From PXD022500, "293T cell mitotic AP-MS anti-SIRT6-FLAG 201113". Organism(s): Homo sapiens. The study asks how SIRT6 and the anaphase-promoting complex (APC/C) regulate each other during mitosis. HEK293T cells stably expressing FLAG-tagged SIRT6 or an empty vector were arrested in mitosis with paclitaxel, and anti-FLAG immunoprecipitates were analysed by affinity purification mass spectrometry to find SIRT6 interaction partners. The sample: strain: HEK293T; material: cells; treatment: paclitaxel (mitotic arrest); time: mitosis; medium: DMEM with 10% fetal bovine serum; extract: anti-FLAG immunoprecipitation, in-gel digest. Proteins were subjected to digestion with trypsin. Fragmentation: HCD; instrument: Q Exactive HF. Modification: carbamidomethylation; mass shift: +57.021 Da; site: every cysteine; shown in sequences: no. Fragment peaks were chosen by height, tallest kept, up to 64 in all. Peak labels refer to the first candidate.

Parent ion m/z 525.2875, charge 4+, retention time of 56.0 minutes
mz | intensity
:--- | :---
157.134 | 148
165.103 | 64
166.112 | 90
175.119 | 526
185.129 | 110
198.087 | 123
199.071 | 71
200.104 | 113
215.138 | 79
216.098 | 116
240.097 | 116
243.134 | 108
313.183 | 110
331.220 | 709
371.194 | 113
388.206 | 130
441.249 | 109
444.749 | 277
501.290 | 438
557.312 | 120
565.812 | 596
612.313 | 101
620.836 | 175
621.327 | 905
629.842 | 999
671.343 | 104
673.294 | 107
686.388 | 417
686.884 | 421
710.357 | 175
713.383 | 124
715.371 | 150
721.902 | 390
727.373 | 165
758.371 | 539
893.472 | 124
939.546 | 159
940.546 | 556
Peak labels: 629.842 (y10^2), 621.327 (y10-NH3^2), 331.220 (y2), 565.812 (y9^2), 758.371 (y6-NH3), 175.119 (y1), 501.290 (y8^2), 686.884 (y11^2 isotope), 686.388 (y11^2), 721.902 (y12^2), 444.749 (y7^2), 620.836 (y10-H2O^2), 727.373 (b7), 157.134 (a2), 388.206 (y6^2), 893.472 (y15^2), 713.383 (y12-NH3^2), 198.087 (internal QS-H2O), 216.098 (internal QS), 200.104 (internal AQ), 371.194 (internal LQE), 185.129 (b2), 313.183 (b3), 441.249 (b4), 243.134 (internal EL), 671.343 (y5-NH3), 166.112 (y2^2), 215.138 (internal EL-CO)
Assignment: LAQQSQALQELISELDRR, probability 0.99
Modifications: none
Molecular formula: C88H152N28O31
Theoretical neutral mass: 2097.1178 Da
Error: +1.5 ppm
Backbone bonds with an ion: 12 of 17
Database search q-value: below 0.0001
Organism: Homo sapiens
Stretches of unproven order: L1-A2, S5-Q6, S13-D16